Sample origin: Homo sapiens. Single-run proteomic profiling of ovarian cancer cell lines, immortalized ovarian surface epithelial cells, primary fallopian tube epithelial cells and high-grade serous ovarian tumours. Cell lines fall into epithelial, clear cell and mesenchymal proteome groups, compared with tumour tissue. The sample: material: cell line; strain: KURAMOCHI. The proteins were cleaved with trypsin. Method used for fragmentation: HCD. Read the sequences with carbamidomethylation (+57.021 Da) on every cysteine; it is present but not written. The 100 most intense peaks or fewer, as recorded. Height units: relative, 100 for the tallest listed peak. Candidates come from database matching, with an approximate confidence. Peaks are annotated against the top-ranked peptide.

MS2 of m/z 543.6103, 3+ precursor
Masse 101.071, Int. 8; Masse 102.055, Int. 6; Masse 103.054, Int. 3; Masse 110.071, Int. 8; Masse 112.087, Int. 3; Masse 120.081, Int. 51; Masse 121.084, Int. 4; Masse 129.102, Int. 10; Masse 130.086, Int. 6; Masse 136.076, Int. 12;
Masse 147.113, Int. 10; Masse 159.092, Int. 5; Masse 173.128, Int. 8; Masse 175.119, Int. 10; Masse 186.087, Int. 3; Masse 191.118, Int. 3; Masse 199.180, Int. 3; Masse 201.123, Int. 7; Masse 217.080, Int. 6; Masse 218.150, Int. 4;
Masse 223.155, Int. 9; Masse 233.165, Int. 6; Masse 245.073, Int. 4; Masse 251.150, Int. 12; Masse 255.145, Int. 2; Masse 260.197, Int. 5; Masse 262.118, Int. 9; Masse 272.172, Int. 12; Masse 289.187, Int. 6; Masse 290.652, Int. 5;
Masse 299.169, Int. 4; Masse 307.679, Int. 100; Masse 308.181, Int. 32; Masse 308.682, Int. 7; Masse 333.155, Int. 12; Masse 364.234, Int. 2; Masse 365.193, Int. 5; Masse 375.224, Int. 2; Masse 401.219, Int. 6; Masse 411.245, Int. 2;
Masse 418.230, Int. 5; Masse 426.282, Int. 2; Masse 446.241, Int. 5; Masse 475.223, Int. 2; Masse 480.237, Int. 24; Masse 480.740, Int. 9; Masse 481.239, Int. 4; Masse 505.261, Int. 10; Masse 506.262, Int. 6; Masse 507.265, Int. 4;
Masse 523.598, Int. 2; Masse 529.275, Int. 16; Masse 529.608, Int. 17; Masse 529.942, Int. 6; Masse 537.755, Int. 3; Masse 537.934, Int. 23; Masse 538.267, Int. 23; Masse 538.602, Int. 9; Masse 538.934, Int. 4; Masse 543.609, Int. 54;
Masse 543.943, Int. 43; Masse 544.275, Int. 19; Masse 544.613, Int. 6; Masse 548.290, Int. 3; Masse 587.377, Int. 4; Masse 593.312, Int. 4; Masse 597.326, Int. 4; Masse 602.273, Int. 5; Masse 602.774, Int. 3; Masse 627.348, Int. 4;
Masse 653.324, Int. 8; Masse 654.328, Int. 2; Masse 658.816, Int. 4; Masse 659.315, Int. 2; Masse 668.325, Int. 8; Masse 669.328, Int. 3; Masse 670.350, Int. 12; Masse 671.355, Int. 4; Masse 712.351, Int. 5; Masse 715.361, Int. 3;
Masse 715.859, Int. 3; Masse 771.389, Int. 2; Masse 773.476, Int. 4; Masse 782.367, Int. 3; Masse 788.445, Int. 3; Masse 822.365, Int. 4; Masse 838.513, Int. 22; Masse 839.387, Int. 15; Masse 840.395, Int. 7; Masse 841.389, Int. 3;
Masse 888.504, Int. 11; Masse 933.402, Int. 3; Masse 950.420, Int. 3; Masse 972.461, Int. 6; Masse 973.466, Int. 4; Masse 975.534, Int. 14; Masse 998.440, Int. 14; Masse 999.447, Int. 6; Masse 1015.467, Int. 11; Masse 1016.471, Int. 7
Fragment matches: 175.12 y1 +R; 272.17 y2 +P; 307.68 y4++ +WR; 365.19 y5++ +D; 480.24 y7++ +TE; 537.76 y8++ +D; 602.27 y9++ +E; 658.82 y10++ +I; 715.36 y11++ +L; 426.28 b3 +[Carbamyl]-RLI; 670.35 b5 +ED; 1015.47 b8 +TED; 255.15 y2-NH3; 411.25 y3-NH3; 597.33 y4-NH3; 299.17 y4-NH3++; 712.35 y5-NH3; 653.32 b5-NH3; 998.44 b8-NH3; 537.93 precursor-NH3+++; 543.61 precursor+++; 102.06 immonium E; 112.09 immonium R-NH3; 159.09 immonium W; 308.18 y4++ iso1; 308.68 y4++ iso2; 480.74 y7++ iso1; 481.24 y7++ iso2; 538.27 precursor-NH3+++ iso1; 538.60 precursor-NH3+++ iso2; 538.93 precursor-NH3+++ iso3; 543.94 precursor+++ iso1; 544.28 precursor+++ iso2; 544.61 precursor+++ iso3; 602.77 y9++ iso1; 654.33 b5-NH3 iso1; 659.32 y10++ iso1; 671.36 b5 iso1; 715.86 y11++ iso1; 999.45 b8-NH3 iso1; 1016.47 b8 iso1
Proposed peptides:
  [Carbamyl]-RLIEDTEDWRPR 99%
Mods: carbamylation on the N-terminus | Precursor mass error: +1.5 ppm | Matched intensity: 54% | Cleavages seen: 9 of 11 | Taxon: Homo sapiens